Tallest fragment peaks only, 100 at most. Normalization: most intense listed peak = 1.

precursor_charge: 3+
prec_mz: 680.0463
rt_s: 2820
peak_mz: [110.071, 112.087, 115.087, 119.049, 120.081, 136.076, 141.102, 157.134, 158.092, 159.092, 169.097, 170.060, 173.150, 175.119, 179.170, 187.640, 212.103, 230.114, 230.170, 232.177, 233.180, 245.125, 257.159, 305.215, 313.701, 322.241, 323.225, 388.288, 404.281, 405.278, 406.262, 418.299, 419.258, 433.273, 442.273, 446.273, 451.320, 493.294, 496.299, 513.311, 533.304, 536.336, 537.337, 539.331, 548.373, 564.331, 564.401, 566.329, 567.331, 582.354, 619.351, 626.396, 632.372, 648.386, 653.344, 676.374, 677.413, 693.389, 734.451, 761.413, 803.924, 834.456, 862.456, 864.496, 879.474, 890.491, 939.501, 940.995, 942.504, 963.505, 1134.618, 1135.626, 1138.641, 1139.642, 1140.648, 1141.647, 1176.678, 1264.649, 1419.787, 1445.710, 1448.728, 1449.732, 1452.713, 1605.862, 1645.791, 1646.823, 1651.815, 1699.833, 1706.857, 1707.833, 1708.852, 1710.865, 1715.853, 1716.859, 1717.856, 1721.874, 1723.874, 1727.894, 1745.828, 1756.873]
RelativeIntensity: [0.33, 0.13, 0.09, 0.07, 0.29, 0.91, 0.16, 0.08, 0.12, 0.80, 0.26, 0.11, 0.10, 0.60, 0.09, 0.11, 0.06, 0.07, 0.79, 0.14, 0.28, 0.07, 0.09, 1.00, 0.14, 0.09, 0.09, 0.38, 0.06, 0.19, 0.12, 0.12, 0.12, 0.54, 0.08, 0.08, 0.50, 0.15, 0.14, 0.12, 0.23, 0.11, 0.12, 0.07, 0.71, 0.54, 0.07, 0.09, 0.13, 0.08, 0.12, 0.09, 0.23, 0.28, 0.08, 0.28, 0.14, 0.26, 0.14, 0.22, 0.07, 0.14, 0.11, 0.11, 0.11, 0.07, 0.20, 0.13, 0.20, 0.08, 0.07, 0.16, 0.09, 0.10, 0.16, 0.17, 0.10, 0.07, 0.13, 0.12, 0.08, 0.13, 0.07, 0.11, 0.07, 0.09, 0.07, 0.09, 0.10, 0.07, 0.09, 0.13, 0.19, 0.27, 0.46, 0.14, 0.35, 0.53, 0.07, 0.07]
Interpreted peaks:
m/z 451.320: y1
m/z 548.373: y2
m/z 734.451: y3
m/z 1176.678: y7
m/z 1419.787: y9
m/z 1605.862: y10
m/z 433.273: b1
m/z 619.351: b2
m/z 676.374: b3
m/z 862.456: b4
m/z 963.505: b5
m/z 405.278: a1
m/z 648.386: a3
m/z 834.456: a4
m/z 112.087: imm R-NH3
m/z 159.092: imm W
m/z 305.215: intact tag
Peptide: (+304.21)-QWGWTQGRWPK(+304.21) - 0.99
PTMs: a TMTpro tag on the N-terminus and a TMTpro tag on K11 | Chemical formula: C84[13C]14H142N22[15N]4O21 | Bonds covered: 8 of 10 | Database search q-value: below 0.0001 | Source protein: Large ribosomal subunit protein uL22 (RPL17, P18621) | Position in protein: 75-85 | Organism: Homo sapiens | Neutral mass: 2037.117 Da

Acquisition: In terms of species, the sample is from Homo sapiens. Recorded for this sample: strain: LNCaP; material: nuclear lysate. Protein digestion was performed with trypsin. These are HCD spectra acquired on Orbitrap Exploris 480.